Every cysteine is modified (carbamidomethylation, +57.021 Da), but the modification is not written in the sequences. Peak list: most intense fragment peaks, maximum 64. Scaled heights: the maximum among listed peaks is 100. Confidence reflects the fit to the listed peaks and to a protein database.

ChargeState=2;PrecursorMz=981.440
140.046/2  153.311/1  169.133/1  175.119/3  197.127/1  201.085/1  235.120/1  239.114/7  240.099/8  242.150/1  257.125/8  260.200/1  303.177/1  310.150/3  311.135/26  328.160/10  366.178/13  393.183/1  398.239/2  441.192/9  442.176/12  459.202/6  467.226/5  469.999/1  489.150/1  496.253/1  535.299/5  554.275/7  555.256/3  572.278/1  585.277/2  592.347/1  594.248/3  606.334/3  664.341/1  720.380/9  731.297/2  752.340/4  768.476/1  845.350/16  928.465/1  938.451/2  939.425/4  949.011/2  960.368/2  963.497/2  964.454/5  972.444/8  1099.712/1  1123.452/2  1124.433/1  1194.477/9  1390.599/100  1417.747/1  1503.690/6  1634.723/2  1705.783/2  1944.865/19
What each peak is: y1+ +R 175.119; y2+ +Q 303.177; y4+ +CM 594.248; y5+ +H 731.297; y6+ +N 845.350; y7+ +D 960.368; y8+ +Y 1123.452; y9+ +A 1194.477; y11+ +PV 1390.599; y12+ +L 1503.690; y12++ 752.340; y13+ +M 1634.723; y14+ +A 1705.783; b2+ +QQ 257.125; b3+ +A 328.160; b4+ +M 459.202; b5+ +L 572.278; b2-H2O+ 239.114; b2-NH3+ 240.099; b3-H2O+ 310.150; b3-NH3+ 311.135; b4-H2O+ 441.192; b4-NH3+ 442.176; b5-H2O+ 554.275; b5-NH3+ 555.256; parent-H2O++ 972.444; PV-CO internal 169.133; PV internal 197.127
Likeliest peptide: QQAMLPVAYDNHCMQR - secure
Mods: only the fixed ones
Elemental formula: C81H128N26O25S3
Explained intensity: 73%
Source protein: Peptidase S1 domain-containing protein (NEMVEDRAFT_v1g26281, A7S377)
Protein positions: 124-139
Neutral mass: 1960.865 Da
Peptide ends: one end was not made by the enzyme
Residues the ladder does not order: P6-V7, C13-M14

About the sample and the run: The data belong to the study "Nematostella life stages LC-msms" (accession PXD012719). The sample under study is from Nematostella vectensis. Proteins were digested with trypsin. Instrument: Q Exactive. The software merged each recognised isotope cluster into one peak at charge 1.